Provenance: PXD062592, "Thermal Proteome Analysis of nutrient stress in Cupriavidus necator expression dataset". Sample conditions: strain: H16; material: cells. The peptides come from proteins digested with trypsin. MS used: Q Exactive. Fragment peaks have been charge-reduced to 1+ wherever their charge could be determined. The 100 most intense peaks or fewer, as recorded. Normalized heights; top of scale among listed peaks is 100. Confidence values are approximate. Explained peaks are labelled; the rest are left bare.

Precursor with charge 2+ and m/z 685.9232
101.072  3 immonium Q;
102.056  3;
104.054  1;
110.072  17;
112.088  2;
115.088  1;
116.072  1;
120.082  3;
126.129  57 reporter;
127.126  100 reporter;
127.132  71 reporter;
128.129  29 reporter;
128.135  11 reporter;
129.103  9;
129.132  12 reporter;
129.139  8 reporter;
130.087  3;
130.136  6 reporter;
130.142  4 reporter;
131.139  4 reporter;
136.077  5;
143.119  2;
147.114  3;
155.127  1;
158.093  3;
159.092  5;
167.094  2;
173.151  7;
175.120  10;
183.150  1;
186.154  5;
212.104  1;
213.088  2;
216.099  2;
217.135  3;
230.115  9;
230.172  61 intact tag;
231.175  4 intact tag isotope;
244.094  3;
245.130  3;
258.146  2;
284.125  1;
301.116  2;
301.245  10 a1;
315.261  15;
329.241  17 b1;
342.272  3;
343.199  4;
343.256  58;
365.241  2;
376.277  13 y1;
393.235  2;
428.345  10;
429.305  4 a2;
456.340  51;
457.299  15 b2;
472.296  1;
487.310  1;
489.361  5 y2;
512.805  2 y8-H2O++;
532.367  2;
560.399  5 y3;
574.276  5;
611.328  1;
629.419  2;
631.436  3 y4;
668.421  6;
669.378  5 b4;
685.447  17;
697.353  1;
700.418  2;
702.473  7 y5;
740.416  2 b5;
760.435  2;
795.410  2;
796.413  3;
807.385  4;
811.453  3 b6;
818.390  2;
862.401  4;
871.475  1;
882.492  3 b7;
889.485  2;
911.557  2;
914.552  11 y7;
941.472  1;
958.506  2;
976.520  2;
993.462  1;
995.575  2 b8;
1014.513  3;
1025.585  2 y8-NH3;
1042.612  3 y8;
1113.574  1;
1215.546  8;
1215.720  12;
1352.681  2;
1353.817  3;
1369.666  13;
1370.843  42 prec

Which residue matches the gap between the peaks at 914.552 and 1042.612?
The step is 128.060; glutamine (Q) has residue mass 128.059 and matches it.

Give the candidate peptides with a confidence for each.
[+229.1629]-VQPDAAALK[+229.1629]
Confidence in the match: confident, 99%

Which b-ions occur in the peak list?
b1, b2, b4, b5, b6, b7 and b8.

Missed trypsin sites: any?
No, none.